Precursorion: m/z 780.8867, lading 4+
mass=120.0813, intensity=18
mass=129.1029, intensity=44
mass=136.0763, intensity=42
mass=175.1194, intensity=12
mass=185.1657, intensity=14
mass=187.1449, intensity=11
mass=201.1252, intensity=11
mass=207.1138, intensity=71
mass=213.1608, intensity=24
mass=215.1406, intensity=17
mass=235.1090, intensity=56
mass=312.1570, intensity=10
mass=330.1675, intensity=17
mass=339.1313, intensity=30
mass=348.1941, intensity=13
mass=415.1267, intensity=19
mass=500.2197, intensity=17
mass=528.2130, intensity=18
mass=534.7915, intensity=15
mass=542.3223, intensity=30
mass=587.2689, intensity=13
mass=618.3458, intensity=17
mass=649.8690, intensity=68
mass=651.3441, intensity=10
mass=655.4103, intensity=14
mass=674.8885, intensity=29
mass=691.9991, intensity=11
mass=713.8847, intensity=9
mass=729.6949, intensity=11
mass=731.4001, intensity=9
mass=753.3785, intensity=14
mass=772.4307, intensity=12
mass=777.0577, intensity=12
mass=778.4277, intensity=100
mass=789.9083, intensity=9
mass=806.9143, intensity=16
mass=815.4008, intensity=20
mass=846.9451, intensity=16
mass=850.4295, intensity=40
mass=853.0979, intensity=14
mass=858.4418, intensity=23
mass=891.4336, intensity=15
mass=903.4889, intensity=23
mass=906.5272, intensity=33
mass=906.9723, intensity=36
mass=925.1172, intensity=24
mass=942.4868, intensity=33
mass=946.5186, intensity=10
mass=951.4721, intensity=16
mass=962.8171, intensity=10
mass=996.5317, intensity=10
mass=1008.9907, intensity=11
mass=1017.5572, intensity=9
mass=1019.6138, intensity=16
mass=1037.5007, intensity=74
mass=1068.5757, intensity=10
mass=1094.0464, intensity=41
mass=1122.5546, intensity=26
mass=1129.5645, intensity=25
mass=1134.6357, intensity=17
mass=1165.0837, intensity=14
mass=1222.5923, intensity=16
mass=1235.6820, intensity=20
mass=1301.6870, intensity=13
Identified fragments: 789.91 = y14++, 858.44 = y15++, 951.47 = y17++, 1008.99 = y18++, 1037.50 = y19++, 692.00 = y19+++, 1094.05 = y20++, 729.69 = y20+++, 1129.56 = y21++, 753.38 = y21+++, 1165.08 = y22++, 777.06 = y22+++, 1222.59 = y23++, 815.40 = y23+++, 853.10 = y24+++, 891.43 = y25+++, 925.12 = y26+++, 962.82 = y27+++, 235.11 = b2, 348.19 = b3, 129.10 = y1-H2O, 942.49 = y17-H2O++, 207.11 = a2, 312.16 = internal-LTD-H2O, 330.17 = internal-LTD, 120.08 = immonium F, 136.08 = immonium Y
Assignment: AYLTDLDAAIGDADHGINMDRGFGKVQEK (high)
Chemical formula: C134H210N38O46S
Mass error: +6.2 ppm
Protein match: DAK2 domain protein (DVU_0980, Q72DE9)
Organism: Nitratidesulfovibrio vulgaris
Precursor neutral mass: 3119.518 Da

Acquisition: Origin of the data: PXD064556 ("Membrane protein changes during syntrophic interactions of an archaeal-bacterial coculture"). Species in the dataset: Nitratidesulfovibrio vulgaris str. Hildenborough and Methanococcus maripaludis S2. Conditions of this sample: material: whole cells; medium: CCMA medium, anaerobic, 37 °C; time: stationary phase. The protein sample was treated with trypsin for digestion. Fragmentation: HCD; instrument: Orbitrap Exploris 480.